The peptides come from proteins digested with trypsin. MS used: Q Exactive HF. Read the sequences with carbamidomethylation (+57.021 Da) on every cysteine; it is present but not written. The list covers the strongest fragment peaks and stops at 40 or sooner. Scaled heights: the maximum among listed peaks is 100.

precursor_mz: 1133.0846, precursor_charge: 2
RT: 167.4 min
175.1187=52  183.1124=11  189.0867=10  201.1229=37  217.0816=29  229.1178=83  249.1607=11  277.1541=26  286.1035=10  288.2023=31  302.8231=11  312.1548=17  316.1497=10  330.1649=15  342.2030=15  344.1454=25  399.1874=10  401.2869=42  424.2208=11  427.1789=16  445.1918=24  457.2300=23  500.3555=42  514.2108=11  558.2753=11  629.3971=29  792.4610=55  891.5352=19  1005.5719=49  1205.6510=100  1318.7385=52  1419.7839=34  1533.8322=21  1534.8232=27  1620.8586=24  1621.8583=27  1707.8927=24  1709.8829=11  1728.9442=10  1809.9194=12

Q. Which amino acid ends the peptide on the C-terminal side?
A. That is arginine (R).

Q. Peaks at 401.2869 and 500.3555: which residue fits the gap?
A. The spacing of 99.0686 matches valine (V), whose residue mass is 99.0684.

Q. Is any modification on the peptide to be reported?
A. No.

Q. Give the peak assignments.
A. 175.1187 (y_1) | 189.0867 (internal TS) | 201.1229 (a_2) | 217.0816 (internal DT) | 229.1178 (b_2) | 288.2023 (y_2) | 312.1548 (internal LDT-H2O) | 330.1649 (internal LDT) | 342.2030 (b_3) | 344.1454 (internal DLD) | 401.2869 (y_3) | 445.1918 (internal DLDT) | 457.2300 (b_4) | 500.3555 (y_4) | 558.2753 (b_5) | 629.3971 (y_5) | 792.4610 (y_6) | 891.5352 (y_7) | 1005.5719 (y_8) | 1205.6510 (y_10) | 1318.7385 (y_11) | 1419.7839 (y_12) | 1533.8322 (y_13) | 1534.8232 (y_13 iso1) | 1620.8586 (y_14) | 1621.8583 (y_14 iso1) | 1707.8927 (y_15)

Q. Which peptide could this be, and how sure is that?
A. LDLDTSSNTLAENVYEVILR - 0.99

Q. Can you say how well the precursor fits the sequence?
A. Error in ppm: +0.5 (calculated m/z 1133.0841).

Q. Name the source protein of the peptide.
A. Protein-export protein SecB (secB, B4F139, Proteus mirabilis), residues 42 to 61.